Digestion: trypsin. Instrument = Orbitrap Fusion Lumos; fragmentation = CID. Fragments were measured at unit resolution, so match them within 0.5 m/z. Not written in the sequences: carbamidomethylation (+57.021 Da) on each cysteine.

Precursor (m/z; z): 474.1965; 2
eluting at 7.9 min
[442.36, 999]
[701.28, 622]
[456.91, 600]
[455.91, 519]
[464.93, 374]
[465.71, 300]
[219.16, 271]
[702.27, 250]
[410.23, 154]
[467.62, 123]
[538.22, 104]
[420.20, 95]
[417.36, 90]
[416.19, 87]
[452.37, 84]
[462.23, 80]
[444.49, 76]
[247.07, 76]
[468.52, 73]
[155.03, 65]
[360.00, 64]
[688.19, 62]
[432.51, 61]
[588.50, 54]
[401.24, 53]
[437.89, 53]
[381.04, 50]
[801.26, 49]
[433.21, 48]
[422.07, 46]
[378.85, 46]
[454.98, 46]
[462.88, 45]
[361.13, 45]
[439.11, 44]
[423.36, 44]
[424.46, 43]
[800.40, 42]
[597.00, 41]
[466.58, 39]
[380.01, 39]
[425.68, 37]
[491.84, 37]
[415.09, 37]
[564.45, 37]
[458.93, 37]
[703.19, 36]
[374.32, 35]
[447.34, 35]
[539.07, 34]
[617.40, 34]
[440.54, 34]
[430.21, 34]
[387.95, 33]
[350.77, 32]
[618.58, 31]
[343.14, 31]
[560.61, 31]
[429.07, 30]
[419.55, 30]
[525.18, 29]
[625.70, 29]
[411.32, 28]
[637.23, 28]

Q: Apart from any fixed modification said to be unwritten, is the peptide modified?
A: Yes, list oxidation on M1 and oxidation on M5.

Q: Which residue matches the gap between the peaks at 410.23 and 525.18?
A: Gap: 114.95 | Match: aspartate (D) | Residue mass: 115.03

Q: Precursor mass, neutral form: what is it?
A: 946.378 Da, calculated as (m/z − 1.00728) × 2.

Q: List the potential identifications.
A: M[+15.9949]VYDM[+15.9949]EK, probability 98%

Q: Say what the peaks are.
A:
219.16  a_2
247.07  b_2
410.23  b_3
411.32  b_3 isotope
464.93  precursor-H2O^2
525.18  b_4
538.22  y_4
539.07  y_4 isotope
701.28  y_5
702.27  y_5 isotope
800.40  y_6
801.26  b_6